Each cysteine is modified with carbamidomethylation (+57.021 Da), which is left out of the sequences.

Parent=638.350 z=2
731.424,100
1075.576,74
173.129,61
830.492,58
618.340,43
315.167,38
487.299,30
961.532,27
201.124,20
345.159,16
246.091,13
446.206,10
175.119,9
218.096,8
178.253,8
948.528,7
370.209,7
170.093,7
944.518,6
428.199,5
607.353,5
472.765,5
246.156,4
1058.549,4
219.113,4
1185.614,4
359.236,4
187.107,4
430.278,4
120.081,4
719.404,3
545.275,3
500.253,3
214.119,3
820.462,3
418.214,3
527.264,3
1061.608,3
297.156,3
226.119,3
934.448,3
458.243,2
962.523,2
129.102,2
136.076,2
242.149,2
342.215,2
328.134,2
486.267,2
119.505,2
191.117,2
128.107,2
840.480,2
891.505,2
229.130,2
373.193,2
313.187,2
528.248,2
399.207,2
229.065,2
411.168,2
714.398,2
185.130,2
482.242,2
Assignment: TVNMVLMGALAR
Probability correct: 0.99
Modified residues: none
Matched intensity: 84%
Cleavages seen: 10 of 11
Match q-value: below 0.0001
Fragment ions:
a2	173.129
y1	175.119
int(AL)	185.130
b2	201.124
int(VN)	214.119
int(NM-CO)	218.096
y2-NH3	229.130
int(GAL)	242.149
int(NM)	246.091
y2	246.156
b3-H2O	297.156
int(GALA)	313.187
b3	315.167
y3-NH3	342.215
int(VNM)	345.159
y3	359.236
int(LMGA)	373.193
a4	418.214
b4-H2O	428.199
y4	430.278
b4	446.206
int(NMVL)	458.243
y5	487.299
b5-H2O	527.264
b5-NH3	528.248
b5	545.275
y6	618.340
y7-NH3	714.398
y7	731.424
y8	830.492
y9	961.532
y10-NH3	1058.549
y10	1075.576
Probable co-eluting peptide: DVLGANVYIVGR [z=2] - y5 607.353, y8 891.505, y9 948.528, y10 1061.608

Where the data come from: This sample is of Moorella thermoacetica ATCC 39073 origin. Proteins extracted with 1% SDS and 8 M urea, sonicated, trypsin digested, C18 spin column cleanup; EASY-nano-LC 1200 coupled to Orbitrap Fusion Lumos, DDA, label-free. Experimental condition: strain: ATCC 39073. Proteins were subjected to digestion with trypsin. These are HCD spectra acquired on Orbitrap Fusion Lumos.